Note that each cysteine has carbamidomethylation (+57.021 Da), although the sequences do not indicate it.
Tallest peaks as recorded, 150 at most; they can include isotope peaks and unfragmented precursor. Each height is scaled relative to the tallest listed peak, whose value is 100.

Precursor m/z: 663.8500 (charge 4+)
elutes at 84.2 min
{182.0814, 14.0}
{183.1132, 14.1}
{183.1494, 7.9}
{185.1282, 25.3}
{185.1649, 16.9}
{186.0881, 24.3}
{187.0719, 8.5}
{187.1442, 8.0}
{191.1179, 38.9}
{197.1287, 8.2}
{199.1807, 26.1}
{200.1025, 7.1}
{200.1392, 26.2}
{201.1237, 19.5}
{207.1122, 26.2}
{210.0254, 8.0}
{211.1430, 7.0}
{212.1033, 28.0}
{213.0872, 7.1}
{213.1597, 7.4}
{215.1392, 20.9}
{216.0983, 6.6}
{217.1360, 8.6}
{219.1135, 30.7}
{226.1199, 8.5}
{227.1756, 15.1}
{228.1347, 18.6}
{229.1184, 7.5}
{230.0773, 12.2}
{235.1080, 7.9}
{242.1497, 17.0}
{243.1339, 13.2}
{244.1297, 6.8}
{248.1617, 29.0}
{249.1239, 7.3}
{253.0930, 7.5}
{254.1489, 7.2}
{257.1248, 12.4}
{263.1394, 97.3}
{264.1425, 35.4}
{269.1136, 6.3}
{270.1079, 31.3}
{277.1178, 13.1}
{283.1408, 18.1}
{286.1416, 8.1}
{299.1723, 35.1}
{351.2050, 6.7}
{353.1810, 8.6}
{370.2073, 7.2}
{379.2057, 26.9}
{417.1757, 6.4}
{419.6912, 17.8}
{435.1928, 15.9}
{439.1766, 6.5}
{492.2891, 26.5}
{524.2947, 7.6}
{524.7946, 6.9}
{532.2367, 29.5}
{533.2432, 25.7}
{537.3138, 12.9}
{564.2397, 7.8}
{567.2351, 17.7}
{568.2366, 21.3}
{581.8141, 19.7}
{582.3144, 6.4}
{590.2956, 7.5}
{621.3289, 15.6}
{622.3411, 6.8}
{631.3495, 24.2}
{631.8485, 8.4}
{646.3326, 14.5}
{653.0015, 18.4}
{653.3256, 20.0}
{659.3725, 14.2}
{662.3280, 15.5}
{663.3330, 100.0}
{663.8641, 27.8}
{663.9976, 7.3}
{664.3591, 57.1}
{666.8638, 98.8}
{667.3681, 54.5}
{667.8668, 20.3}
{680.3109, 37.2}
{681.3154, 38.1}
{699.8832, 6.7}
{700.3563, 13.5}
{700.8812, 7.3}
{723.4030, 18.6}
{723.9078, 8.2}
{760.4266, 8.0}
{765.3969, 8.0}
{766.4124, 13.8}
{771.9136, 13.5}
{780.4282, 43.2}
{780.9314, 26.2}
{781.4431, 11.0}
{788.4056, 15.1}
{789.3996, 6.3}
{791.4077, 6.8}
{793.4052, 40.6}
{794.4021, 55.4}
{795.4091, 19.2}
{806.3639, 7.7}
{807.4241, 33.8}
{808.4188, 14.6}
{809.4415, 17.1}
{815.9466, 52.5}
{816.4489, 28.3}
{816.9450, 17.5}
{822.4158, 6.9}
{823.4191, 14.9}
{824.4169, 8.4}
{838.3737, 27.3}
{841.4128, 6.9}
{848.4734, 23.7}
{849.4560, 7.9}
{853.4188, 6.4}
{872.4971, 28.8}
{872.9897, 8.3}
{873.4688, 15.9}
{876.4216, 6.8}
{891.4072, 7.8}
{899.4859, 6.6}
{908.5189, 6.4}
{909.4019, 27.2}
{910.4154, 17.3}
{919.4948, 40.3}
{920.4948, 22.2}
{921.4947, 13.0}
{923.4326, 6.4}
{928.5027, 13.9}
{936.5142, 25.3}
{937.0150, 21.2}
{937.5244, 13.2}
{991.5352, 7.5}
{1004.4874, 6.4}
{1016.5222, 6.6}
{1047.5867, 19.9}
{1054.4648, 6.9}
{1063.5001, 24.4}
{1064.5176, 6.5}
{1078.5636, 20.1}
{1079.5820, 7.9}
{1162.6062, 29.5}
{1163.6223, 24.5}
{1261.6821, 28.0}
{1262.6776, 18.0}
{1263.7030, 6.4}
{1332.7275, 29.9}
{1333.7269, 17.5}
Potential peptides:
#1 FASFEAQGALANIAVDKANLEIMTK | 99%
Mods: none
Molecular formula: C118H190N30O37S
Monoisotopic mass: 2651.3629 Da
Intensity explained: 41%
Cleavages seen: 16 of 24
Protein match: HLA class II histocompatibility antigen, DR alpha chain (HLA-DRA, P01903)
Position in protein: 76-100
Measured neutral mass: 2651.371 Da
Ions assigned: 248.1617 y2 +TK, 379.2057 y3 +M, 492.2891 y4 +I, 621.3289 y5 +E, 919.4948 y8 +ANL, 1047.5867 y9 +K, 524.2947 y9++, 1162.6062 y10 +D, 581.8141 y10++, 1261.6821 y11 +V, 631.3495 y11++, 1332.7275 y12 +A, 666.8638 y12++, 723.4030 y13++ +I, 780.4282 y14++ +N, 815.9466 y15++ +A, 872.4971 y16++ +L, 936.5142 y18++ +GA, 219.1135 b2 +FA, 838.3737 b8, 909.4019 b9 +A, 1016.5222 b20++, 622.3411 y11-H2O++, 771.9136 y14-NH3++, 807.4241 y15-NH3++, 899.4859 y17-NH3++, 991.5352 y19-H2O++, 564.2397 b5-H2O, 891.4072 b9-H2O, 1004.4874 b10-H2O, 191.1179 a2, 242.1497 internal GAL, 257.1248 internal AQG, 286.1416 internal AVD, 299.1723 internal LAN, 370.2073 internal QGAL, 524.7946 y9++ isotope, 582.3144 y10++ isotope, 631.8485 y11++ isotope, 667.3681 y12++ isotope, 667.8668 y12++ 2nd isotope, 723.9078 y13++ isotope, 780.9314 y14++ isotope, 816.4489 y15++ isotope, 816.9450 y15++ 2nd isotope, 920.4948 y8 isotope, 921.4947 y8 2nd isotope, 937.0150 y18++ isotope, 937.5244 y18++ 2nd isotope, 1262.6776 y11 isotope, 1333.7269 y12 isotope

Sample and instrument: The specimen is from Homo sapiens. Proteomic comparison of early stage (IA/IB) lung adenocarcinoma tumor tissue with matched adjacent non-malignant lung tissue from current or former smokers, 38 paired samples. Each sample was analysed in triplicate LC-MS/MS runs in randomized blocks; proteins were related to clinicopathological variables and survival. The digest was prepared with trypsin. Fragmentation used: HCD.